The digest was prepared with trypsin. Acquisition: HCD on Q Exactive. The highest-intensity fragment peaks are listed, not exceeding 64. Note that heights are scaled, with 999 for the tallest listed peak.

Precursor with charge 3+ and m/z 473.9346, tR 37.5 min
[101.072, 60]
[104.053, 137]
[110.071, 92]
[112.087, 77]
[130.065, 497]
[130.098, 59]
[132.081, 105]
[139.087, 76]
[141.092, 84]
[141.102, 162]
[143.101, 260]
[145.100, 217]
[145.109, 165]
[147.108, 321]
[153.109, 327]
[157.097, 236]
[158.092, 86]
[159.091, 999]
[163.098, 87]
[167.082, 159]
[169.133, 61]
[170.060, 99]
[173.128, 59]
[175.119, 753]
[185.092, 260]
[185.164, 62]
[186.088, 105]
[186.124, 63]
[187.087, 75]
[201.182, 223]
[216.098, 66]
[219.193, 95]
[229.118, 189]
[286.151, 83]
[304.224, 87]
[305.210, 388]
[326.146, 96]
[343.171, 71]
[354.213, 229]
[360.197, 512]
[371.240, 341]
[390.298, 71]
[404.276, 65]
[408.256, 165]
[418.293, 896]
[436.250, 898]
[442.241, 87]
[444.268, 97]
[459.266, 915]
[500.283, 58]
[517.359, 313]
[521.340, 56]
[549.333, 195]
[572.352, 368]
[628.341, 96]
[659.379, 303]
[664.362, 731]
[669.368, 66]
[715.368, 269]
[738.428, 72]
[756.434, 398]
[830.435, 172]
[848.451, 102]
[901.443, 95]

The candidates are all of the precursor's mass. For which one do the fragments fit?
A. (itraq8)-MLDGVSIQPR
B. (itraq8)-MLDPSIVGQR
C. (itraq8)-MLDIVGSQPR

B
The counts of b and y ions that match are 5 for A, 10 for B and 5 for C.

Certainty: near certain, 99%
Identified fragments: 101.072: Imm-Q, 104.053: Imm-M, 112.087: Imm-R-NH3, 157.097: int. VG, 158.092: y1-NH3, 167.082: int. PS-H2O, 175.119: y1, 185.092: int. PS, 186.088: int. GQ, 229.118: int. LD, 286.151: y2-NH3, 305.210: intact tag, 343.171: y3-NH3, 360.197: y3, 408.256: a1, 436.250: b1, 442.241: y4-NH3, 459.266: y4, 521.340: a2, 549.333: b2, 572.352: y5, 659.379: y6, 664.362: b3, 738.428: y7-H2O, 756.434: y7, 830.435: b5-H2O, 848.451: b5